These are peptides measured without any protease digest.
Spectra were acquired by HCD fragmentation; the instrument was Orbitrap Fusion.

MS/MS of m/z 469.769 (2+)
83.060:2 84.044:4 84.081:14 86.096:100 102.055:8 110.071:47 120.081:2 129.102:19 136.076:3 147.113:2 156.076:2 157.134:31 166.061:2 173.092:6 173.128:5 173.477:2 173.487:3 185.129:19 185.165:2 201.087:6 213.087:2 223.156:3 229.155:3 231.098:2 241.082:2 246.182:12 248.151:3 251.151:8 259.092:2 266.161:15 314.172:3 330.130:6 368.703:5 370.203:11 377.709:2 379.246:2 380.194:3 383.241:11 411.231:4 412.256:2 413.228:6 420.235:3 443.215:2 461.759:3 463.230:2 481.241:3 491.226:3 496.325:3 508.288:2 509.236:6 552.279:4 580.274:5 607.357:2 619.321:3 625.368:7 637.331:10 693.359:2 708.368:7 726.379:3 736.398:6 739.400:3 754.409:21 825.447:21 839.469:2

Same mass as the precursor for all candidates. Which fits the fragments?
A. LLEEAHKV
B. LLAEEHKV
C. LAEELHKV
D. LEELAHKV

C, namely LAEELHKV.

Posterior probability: 99%
Peak assignments: imm(E-H2O) 84.044 | imm(K-NH3) 84.081 | imm(L/I) 86.096 | imm(E) 102.055 | imm(H) 110.071 | a2 157.134 | int AE-CO 173.092 | b2 185.129 | int AE 201.087 | int LH-CO 223.156 | y2-NH3 229.155 | int EE-CO 231.098 | int EE-H2O 241.082 | y2 246.182 | int LH 251.151 | int EE 259.092 | int HK 266.161 | b3 314.172 | int AEE 330.130 | y6-H2O^2 368.703 | y6^2 377.709 | int LHK 379.246 | int ELH 380.194 | y3 383.241 | b7^2 411.231 | y7^2 413.228 | b4 443.215 | y4 496.325 | int ELHK 508.288 | int EELH 509.236 | y5-H2O 607.357 | y5 625.368 | b6 693.359 | y6-H2O 736.398 | y6 754.409 | y7 825.447